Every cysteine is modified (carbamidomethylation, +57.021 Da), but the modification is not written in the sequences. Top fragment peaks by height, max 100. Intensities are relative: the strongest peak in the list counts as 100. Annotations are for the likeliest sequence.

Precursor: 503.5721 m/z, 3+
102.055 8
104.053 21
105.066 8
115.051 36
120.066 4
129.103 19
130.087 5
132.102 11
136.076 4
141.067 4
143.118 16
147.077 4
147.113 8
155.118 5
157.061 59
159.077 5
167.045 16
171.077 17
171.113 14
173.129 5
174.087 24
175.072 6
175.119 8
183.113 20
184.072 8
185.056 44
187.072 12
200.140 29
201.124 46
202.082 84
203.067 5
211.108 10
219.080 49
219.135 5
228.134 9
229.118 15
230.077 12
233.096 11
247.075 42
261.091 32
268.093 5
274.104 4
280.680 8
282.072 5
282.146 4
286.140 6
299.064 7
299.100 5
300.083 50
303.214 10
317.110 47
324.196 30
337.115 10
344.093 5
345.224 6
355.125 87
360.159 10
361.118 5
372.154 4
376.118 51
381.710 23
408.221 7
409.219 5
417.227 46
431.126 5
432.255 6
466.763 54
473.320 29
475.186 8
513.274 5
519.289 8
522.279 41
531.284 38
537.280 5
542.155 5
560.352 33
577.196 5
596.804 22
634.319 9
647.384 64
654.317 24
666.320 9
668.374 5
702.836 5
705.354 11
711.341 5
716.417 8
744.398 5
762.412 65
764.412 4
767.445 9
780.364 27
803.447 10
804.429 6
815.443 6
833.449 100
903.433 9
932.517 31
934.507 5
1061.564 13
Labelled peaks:
102.055 → imm(E)
104.053 → imm(M)
129.103 → y1-H2O
130.087 → y1-NH3
143.118 → int VA-CO
147.077 → int SS-CO
147.113 → y1
157.061 → int SS-H2O
159.077 → int AD-CO
171.113 → int VA
174.087 → a2
175.072 → int SS
184.072 → b2-H2O
185.056 → b2-NH3
187.072 → int AD
200.140 → y3-NH3^2+
201.124 → int EV-CO
202.082 → b2
203.067 → int DS
211.108 → int EV-H2O
219.080 → int DM-CO
229.118 → int EV
230.077 → int ND
233.096 → int ME-CO
247.075 → int DM
261.091 → int ME
274.104 → int ADS
280.680 → y5^2+
286.140 → int VAD
299.100 → b3-H2O
300.083 → b3-NH3
303.214 → y2
317.110 → b3
324.196 → y6^2+
360.159 → int MEV
361.118 → int NDM
376.118 → int DME
381.710 → y7^2+
408.221 → y8-H2O^2+
417.227 → y8^2+
431.126 → b4-NH3
466.763 → y9^2+
473.320 → y4
475.186 → int DMEV
522.279 → y10-H2O^2+
531.284 → y10^2+
560.352 → y5
577.196 → b5
596.804 → y11^2+
647.384 → y6
654.317 → y12^2+
711.341 → y13^2+
744.398 → y7-H2O
762.412 → y7
815.443 → y8-H2O
833.449 → y8
932.517 → y9
1061.564 → y10
Peptide call: SNDMEVADSSGIRK
Assignment confidence: almost certain, 99%
Alternative assignments: none close
Formula: C59H101N19O25S
Mass error: +0.5 ppm
Intensity explained: 77%
Bonds covered: 12 of 13
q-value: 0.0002
Protein match: Lunapark zinc ribbon domain-containing protein (AXG93_3217s1540, A0A176VWK3)
Protein positions: 229-242
Protein's organism: Marchantia polymorpha
Measured neutral mass: 1507.694 Da

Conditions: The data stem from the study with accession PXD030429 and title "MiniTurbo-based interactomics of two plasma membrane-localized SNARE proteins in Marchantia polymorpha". Species: Marchantia polymorpha. The peptides result from digestion with trypsin. Spectra were acquired by HCD fragmentation; the instrument was Q Exactive.